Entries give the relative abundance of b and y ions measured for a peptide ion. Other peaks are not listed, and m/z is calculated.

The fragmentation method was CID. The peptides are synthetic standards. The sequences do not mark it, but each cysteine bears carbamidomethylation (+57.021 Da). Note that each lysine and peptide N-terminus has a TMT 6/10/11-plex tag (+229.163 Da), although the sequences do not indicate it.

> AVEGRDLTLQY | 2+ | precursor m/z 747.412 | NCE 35
301.207 [12] (b1)
310.140 [5] (y2)
371.724 [4] (b5++)
400.276 [12] (b2)
423.224 [2] (y3)
429.238 [33] (b6++)
485.780 [5] (b7++)
524.271 [3] (y4)
529.318 [33] (b3)
536.303 [12] (b8++)
547.777 [2] (y9++)
586.340 [5] (b4)
592.845 [28] (b9++)
597.312 [3] (y10++)
637.356 [10] (y5)
656.875 [100] (b10++)
857.468 [16] (b6)
908.484 [4] (y7)
965.505 [36] (y8)
970.552 [5] (b7)
1071.600 [6] (b8)
1094.548 [14] (y9)
1184.684 [18] (b9)
1193.616 [17] (y10)
1312.742 [1] (b10)

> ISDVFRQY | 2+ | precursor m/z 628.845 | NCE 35
310.140 [2] (y2)
343.254 [11] (b1)
430.286 [4] (b2)
466.241 [7] (y3)
474.279 [36] (b6++)
538.309 [38] (b7++)
545.313 [100] (b3)
613.309 [5] (y4)
644.382 [21] (b4)
712.378 [75] (y5)
791.450 [16] (b5)
827.405 [3] (y6)
914.437 [22] (y7)
947.551 [4] (b6)

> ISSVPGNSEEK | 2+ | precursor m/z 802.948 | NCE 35
343.254 [6] (b1)
376.276 [11] (y1)
430.286 [7] (b2)
495.259 [2] (y7++)
505.318 [7] (y2)
517.318 [25] (b3)
588.309 [13] (y9++)
616.387 [35] (b4)
631.825 [4] (y10++)
634.361 [2] (y3)
713.440 [2] (b5)
721.393 [4] (y4)
770.461 [100] (b6)
835.436 [3] (y5)
884.504 [3] (b7)
892.457 [4] (y6)
971.536 [4] (b8)
989.510 [88] (y7)
1088.578 [8] (y8)
1100.578 [6] (b9)
1175.611 [6] (y9)
1229.621 [6] (b10)
1262.643 [14] (y10)

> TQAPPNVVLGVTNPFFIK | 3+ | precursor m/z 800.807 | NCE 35
376.276 [29] (y1)
392.252 [2] (y4++)
440.778 [11] (y5++)
459.276 [2] (b2)
489.360 [19] (y2)
497.800 [4] (y6++)
530.314 [14] (b3)
597.858 [2] (y8++)
626.369 [4] (y9++)
627.366 [2] (b4)
636.428 [14] (y3)
682.911 [8] (y10++)
783.497 [7] (y4)
838.462 [4] (b6)
839.000 [2] (y13++)
880.549 [100] (y5)
936.053 [1] (y15++)
937.530 [12] (b7)
994.592 [32] (y6)
1036.599 [18] (b8)
1095.640 [23] (y7)
1149.683 [12] (b9)
1194.708 [2] (y8)
1206.704 [4] (b10)
1251.730 [5] (y9)
1305.773 [6] (b11)
1406.820 [4] (b12)
1520.863 [7] (b13)

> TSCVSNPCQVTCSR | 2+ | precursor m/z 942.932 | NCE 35
331.218 [8] (b1)
418.250 [8] (b2)
422.182 [5] (y3)
523.229 [17] (y4)
561.245 [1] (y9++)
578.281 [33] (b3)
622.298 [16] (y5)
677.349 [29] (b4)
734.310 [2] (y12++)
750.356 [10] (y6)
764.381 [29] (b5)
878.424 [98] (b6)
910.387 [17] (y7)
975.477 [3] (b7)
1007.440 [100] (y8)
1121.483 [27] (y9)
1135.507 [9] (b8)
1208.515 [59] (y10)
1263.566 [22] (b9)
1307.583 [19] (y11)
1362.634 [28] (b10)
1463.682 [8] (b11)
1467.614 [15] (y12)
1554.646 [31] (y13)
1623.713 [2] (b12)
1710.745 [7] (b13)

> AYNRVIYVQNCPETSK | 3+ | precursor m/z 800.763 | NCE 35
301.207 [5] (b1)
367.711 [9] (b4++)
376.276 [22] (y1)
395.729 [9] (y5++)
417.245 [4] (b5++)
463.308 [25] (y2)
464.271 [6] (b2)
473.787 [12] (b6++)
475.744 [10] (y6++)
532.766 [3] (y7++)
555.319 [19] (b7++)
564.355 [40] (y3)
578.314 [5] (b3)
596.795 [9] (y8++)
604.853 [25] (b8++)
646.329 [7] (y9++)
668.882 [34] (b9++)
693.398 [22] (y4)
725.904 [63] (b10++)
727.861 [8] (y10++)
734.415 [26] (b4)
784.403 [32] (y11++)
790.451 [100] (y5)
805.919 [12] (b11++)
833.483 [10] (b5)
854.446 [6] (b12++)
911.988 [7] (y13++)
918.967 [24] (b13++)
946.567 [16] (b6)
950.481 [21] (y6)
969.009 [5] (y14++)
969.491 [19] (b14++)
1013.007 [12] (b15++)
1050.541 [19] (y15++)
1064.524 [21] (y7)
1109.630 [11] (b7)
1192.583 [13] (y8)
1208.699 [18] (b8)
1291.651 [5] (y9)
1336.757 [7] (b9)
1450.800 [10] (b10)
1454.715 [2] (y10)
1567.799 [2] (y11)
1610.831 [9] (b11)

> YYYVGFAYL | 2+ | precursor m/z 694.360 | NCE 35
295.165 [27] (y2)
366.202 [13] (y3)
570.292 [13] (y5)
669.361 [13] (y6)
719.360 [13] (b3)
818.429 [20] (b4)
875.450 [10] (b5)
1022.518 [40] (b6)
1093.556 [100] (b7)